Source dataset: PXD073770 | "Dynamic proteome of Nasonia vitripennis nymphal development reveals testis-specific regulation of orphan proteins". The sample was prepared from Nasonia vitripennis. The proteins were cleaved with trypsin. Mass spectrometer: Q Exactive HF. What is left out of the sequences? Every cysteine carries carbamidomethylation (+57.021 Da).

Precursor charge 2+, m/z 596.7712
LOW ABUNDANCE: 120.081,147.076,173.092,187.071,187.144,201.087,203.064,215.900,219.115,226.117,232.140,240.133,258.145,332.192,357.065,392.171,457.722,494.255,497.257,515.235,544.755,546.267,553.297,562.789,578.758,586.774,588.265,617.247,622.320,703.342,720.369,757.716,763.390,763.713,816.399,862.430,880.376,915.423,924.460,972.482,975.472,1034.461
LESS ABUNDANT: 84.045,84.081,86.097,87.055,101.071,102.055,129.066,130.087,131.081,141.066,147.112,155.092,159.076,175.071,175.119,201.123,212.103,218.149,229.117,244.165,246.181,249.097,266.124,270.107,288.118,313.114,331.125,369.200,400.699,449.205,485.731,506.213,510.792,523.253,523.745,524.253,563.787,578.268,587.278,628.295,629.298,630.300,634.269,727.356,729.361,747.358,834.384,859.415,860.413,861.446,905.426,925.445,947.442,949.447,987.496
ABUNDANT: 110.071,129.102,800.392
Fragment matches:
y1: 175.119
y2: 232.140
y3: 392.171
y4: 506.213
y5: 634.269
y6: 747.358
y7: 834.384
y8: 905.426
y9: 1034.461
b2: 159.076
b3: 288.118
y5-NH3: 617.247
b2-H2O: 141.066
b3-H2O: 270.107
a2: 131.081
precursor-NH3++: 588.265
immonium E-H2O: 84.045
immonium L/I: 86.097
immonium N: 87.055
immonium Q: 101.071
immonium E: 102.055
Top candidate: GTEASLQNCGR
P(correct): 0.99
Elemental formula: C45H77N17O19S
Calculated mass: 1191.5302 Da
Cleavages seen: 9 of 10
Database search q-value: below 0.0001
Neutral mass: 1191.528 Da
Order not fixed by the main ion series: G1-T2